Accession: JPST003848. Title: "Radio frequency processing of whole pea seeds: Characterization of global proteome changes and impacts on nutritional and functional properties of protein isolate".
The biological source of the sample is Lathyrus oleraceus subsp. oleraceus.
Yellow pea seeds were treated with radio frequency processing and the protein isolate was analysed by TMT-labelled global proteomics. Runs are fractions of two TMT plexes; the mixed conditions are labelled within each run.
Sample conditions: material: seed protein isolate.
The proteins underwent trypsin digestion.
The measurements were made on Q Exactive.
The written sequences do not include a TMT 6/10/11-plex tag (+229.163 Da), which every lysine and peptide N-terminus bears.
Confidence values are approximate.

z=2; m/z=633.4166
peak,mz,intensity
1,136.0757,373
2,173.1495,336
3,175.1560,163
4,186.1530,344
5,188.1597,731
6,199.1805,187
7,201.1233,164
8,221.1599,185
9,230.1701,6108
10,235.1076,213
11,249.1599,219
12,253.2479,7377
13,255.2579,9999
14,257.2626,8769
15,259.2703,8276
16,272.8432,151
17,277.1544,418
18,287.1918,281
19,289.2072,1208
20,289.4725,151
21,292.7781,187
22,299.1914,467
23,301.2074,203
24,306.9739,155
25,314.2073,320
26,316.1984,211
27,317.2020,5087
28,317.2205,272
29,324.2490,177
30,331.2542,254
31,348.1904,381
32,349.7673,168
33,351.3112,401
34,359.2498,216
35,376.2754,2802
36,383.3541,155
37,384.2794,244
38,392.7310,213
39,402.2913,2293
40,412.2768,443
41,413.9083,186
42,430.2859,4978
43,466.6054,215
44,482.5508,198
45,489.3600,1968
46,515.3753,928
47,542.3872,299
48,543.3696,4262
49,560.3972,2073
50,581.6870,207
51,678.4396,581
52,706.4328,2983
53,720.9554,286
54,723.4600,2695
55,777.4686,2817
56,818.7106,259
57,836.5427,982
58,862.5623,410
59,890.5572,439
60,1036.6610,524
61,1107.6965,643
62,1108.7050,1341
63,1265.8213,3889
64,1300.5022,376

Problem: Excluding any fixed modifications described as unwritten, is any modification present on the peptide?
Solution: Negative.

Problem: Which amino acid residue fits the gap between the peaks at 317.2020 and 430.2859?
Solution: gap=113.0839; residue=leucine or isoleucine (L/I); residue mass=113.0841

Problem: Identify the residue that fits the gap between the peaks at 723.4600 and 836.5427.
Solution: The residue mass of leucine or isoleucine (L/I) is 113.0841, which matches the gap of 113.0827.

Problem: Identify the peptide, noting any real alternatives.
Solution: SIIYALK
How sure: 0.99

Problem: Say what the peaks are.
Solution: 136.0757 = immonium Y | 230.1701 = cleaved tag | 289.2072 = a1 | 317.2020 = b1 | 348.1904 = IYA internal | 359.2498 = y1-NH3 | 376.2754 = y1 | 402.2913 = a2 | 412.2768 = b2-H2O | 430.2859 = b2 | 489.3600 = y2 | 515.3753 = a3 | 542.3872 = y3-H2O | 543.3696 = b3 | 560.3972 = y3 | 678.4396 = a4 | 706.4328 = b4 | 723.4600 = y4 | 777.4686 = b5 | 836.5427 = y5 | 862.5623 = a6 | 890.5572 = b6 | 1265.8213 = p

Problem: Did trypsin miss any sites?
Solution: It has none.

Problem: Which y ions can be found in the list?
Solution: y1, y2, y3, y4 and y5.

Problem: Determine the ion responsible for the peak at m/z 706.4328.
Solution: The ion observed at m/z 706.4328 is b4. It represents the first 4 residues (SIIY), charge 1+.

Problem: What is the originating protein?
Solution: Legumin A2 (LEGA2, P15838, Pisum sativum), residues 405 to 411 (other genes whose proteins hold it: 5).